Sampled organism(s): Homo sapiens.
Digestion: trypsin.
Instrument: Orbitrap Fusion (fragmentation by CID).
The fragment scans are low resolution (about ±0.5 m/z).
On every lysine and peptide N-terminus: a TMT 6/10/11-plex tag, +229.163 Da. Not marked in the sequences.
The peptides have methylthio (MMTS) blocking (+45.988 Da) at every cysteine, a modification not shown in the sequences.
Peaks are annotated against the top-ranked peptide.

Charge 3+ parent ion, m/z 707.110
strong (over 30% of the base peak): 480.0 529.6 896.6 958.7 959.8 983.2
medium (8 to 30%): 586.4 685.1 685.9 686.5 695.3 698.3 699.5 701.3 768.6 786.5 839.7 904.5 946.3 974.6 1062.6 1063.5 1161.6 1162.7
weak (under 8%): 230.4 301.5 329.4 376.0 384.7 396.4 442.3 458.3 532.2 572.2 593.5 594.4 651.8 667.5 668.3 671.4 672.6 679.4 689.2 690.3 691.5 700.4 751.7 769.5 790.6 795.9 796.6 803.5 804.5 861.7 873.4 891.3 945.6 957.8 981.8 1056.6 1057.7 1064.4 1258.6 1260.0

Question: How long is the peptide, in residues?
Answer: It has 14 residues.

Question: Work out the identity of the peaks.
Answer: [(480.0, "y5^2"), (529.6, "y6^2"), (958.7, "y5"), (959.8, "y5 M+1"), (1062.6, "b8"), (1161.6, "b9"), (839.7, "y12^2"), (1162.7, "b9 M+1"), (1063.5, "b8 M+1"), (786.5, "b6"), (701.3, "p-18^3"), (685.1, "b12-18^2"), (586.4, "b4"), (329.4, "b1"), (1258.6, "b10"), (790.6, "y3"), (442.3, "b2"), (667.5, "y8^2"), (458.3, "b7-18^2"), (861.7, "y4")]

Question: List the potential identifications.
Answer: VLSGISFEVPAGKK
Confidence: 99%